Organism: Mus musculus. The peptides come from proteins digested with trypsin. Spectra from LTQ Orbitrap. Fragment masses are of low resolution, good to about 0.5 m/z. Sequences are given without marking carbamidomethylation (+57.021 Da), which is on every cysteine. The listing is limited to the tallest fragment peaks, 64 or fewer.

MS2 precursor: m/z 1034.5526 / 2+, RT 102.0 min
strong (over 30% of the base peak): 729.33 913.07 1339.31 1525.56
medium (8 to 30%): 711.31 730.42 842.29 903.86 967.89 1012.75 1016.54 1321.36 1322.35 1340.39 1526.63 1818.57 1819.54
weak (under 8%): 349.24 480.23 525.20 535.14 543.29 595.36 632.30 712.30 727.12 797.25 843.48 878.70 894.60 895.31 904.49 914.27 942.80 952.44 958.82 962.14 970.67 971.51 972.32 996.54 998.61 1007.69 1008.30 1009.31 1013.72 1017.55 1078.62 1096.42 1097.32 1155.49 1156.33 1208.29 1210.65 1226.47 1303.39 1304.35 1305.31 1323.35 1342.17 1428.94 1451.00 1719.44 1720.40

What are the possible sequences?
1. NEPTTPSWLAEIPPWVPK(+6.02) | almost certain

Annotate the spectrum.
b8+	913.07
y6+	729.33
b12+	1339.31
y13+	1525.56
b12+ isotope	1340.39
y13+ isotope	1526.63
b12-NH3+	1322.35
y6+ isotope	730.42
b16+ isotope	1819.54
b16+	1818.57
b12-H2O+	1321.36
y7+	842.29
y6-H2O+	711.31
y16-H2O++	903.86
b9-NH3+	1009.31
y10+	1155.49
b15+ isotope	1720.40
y7+ isotope	843.48
b15+	1719.44
y3+	349.24
y10+ isotope	1156.33
b9-H2O+	1008.30
y5+	632.30
b8-H2O+	895.31
b8+ isotope	914.27
b11+	1226.47
b7+	727.12
b11-H2O+	1208.29
y4+	535.14